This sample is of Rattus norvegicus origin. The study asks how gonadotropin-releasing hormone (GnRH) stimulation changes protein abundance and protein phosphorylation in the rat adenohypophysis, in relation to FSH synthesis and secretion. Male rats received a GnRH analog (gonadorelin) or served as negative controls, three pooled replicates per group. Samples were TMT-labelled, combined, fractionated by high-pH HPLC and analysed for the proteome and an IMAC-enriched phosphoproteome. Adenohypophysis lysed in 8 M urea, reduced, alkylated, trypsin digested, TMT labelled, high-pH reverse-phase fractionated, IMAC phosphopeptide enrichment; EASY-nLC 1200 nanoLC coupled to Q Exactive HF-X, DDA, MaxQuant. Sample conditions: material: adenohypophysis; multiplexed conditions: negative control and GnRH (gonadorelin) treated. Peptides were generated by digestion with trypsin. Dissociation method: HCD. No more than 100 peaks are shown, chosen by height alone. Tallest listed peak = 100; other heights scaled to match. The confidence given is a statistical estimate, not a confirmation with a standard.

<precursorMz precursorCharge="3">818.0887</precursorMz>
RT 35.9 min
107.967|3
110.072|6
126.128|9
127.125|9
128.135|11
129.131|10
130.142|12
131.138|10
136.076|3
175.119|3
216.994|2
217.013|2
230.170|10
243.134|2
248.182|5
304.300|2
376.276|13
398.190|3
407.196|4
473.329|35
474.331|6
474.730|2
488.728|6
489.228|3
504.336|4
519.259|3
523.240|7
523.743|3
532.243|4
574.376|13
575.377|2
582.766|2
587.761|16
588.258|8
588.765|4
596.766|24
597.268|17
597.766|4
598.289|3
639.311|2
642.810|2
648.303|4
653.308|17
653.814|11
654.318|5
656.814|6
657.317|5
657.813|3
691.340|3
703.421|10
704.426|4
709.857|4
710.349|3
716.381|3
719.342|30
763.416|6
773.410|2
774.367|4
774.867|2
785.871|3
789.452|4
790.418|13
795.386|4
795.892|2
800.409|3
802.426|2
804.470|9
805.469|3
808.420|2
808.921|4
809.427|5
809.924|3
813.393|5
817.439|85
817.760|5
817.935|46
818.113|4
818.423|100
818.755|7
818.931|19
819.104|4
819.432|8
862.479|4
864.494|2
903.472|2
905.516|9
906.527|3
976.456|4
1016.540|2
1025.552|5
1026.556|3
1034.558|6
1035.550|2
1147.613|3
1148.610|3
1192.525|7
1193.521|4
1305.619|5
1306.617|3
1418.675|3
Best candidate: [TMT6plex]-HC[Carbamidomethyl]ASQYSELLETTETPK[TMT6plex], 0.99
Modified residues: a TMT 6/10/11-plex tag on the N-terminus, carbamidomethylation on C2 and a TMT 6/10/11-plex tag on K17
Molecular formula: C100[13C]8H172N24[15N]2O36S
Intensity explained: 46%
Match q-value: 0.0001
Source protein: Bromodomain containing 8 (Brd8, A0A8I6ATL0)
Position in protein: 63-79
Organism: Rattus norvegicus
Measured neutral mass: 2451.244 Da
Explained peaks:
imm H 110.072
reporter 126.128
reporter 127.125
reporter 128.135
reporter 129.131
reporter 130.142
reporter 131.138
imm Y 136.076
intact tag 230.170
internal EL 243.134
y1 376.276
b5-H2O++ 398.190
b5++ 407.196
y2 473.329
y2 isotope 474.331
b6++ 488.728
b6++ isotope 489.228
b7-H2O++ 523.240
b7-H2O++ isotope 523.743
b7++ 532.243
y3 574.376
y3 isotope 575.377
b8-H2O++ 587.761
b8-H2O++ isotope 588.258
b8-H2O++ 2nd isotope 588.765
b8++ 596.766
b8++ isotope 597.268
b8++ 2nd isotope 597.766
b3 598.289
b9++ 653.308
b9++ isotope 653.814
b9++ 2nd isotope 654.318
y4 703.421
y4 isotope 704.426
b10++ 709.857
b11++ 774.367
b11++ isotope 774.867
b5-H2O 795.386
y5 804.470
y5 isotope 805.469
b5 813.393
y6 905.516
y6 isotope 906.527
b6 976.456
y7-H2O 1016.540
y7 1034.558
b8 1192.525
b8 isotope 1193.521
b9 1305.619
b9 isotope 1306.617
b10 1418.675